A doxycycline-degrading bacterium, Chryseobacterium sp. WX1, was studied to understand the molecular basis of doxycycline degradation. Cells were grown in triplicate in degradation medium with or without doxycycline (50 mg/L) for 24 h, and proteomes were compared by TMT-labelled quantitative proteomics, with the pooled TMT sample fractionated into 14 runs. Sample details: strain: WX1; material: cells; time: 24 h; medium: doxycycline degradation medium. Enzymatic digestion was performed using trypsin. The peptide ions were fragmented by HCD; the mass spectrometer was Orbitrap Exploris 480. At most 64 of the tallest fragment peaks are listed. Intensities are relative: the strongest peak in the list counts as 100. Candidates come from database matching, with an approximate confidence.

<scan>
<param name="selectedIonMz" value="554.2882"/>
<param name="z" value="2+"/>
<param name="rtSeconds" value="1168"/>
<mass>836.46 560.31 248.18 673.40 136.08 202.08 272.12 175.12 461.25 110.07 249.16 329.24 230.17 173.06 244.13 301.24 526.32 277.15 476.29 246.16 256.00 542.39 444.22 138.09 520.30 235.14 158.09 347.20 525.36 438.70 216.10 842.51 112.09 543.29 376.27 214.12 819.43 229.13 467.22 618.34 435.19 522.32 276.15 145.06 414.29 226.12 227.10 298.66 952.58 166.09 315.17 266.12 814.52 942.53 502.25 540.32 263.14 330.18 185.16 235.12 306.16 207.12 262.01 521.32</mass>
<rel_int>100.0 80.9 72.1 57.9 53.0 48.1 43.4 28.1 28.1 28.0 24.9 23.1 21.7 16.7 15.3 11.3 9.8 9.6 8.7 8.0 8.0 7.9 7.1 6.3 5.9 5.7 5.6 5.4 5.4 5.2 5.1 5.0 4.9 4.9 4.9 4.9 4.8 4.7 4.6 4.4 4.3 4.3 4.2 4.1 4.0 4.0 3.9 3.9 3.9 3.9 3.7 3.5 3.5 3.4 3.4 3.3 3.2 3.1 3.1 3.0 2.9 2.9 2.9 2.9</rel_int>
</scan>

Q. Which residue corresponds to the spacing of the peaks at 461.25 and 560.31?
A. The interval measures 99.06 and matches valine (V), residue mass 99.07.

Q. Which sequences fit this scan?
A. DGVYIVNTAR (0.90)

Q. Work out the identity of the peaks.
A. 112.09 immonium R-NH3; 136.08 immonium Y; 145.06 a2; 158.09 y1-NH3; 173.06 b2; 175.12 y1; 214.12 int. VN; 216.10 int. NT; 229.13 y2-NH3; 235.14 int. VY-CO; 244.13 a3; 246.16 y2; 249.16 int. YI-CO; 263.14 int. VY; 272.12 b3; 277.15 int. YI; 315.17 int. VNT; 330.18 y3-NH3; 347.20 y3; 435.19 b4; 444.22 y4-NH3; 461.25 y4; 543.29 y5-NH3; 560.31 y5; 673.40 y6; 819.43 y7-NH3; 836.46 y7

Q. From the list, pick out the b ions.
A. b2, b3 and b4.